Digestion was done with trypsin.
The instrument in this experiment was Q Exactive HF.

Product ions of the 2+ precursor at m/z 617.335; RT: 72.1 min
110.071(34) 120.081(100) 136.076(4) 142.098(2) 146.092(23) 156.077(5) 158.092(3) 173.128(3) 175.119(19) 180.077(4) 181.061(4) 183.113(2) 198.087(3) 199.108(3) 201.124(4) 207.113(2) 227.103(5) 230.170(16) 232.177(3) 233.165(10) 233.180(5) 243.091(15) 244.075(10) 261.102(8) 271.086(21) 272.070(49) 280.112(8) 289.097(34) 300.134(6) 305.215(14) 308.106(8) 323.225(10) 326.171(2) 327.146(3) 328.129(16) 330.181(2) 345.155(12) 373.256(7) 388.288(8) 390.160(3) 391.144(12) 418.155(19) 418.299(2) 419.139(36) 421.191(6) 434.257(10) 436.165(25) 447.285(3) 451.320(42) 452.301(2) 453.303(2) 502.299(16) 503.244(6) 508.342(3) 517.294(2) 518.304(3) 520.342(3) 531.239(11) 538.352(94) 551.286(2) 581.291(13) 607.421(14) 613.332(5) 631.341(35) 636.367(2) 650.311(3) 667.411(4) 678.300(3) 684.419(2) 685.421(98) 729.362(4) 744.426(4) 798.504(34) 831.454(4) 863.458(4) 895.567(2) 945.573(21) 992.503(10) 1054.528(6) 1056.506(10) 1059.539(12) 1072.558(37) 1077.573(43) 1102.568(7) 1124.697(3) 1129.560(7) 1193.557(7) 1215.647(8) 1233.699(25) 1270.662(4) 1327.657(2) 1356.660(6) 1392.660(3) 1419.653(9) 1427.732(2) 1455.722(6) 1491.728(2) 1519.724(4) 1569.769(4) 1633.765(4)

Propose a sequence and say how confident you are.
#1 QC[+57.0215]FLFSK[+304.2071], probability 0.99

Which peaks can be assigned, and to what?
120.081 F immonium, 261.102 a2, 271.086 b2-H2O, 272.070 b2-NH3, 280.112 internal C[+57.0215]F-CO, 289.097 b2, 305.215 tag ion, 308.106 internal C[+57.0215]F, 418.155 b3-H2O, 419.139 b3-NH3, 421.191 internal C[+57.0215]FL, 436.165 b3, 451.320 y1, 520.342 y2-H2O, 531.239 b4-H2O, 538.352 y2, 667.411 y3-H2O, 678.300 b5-H2O, 685.421 y3, 798.504 y4, 945.573 y5

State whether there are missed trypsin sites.
None.

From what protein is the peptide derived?
Ras-specific guanine nucleotide-releasing factor 1 (Rasgrf1, P28818), residues 491 to 497.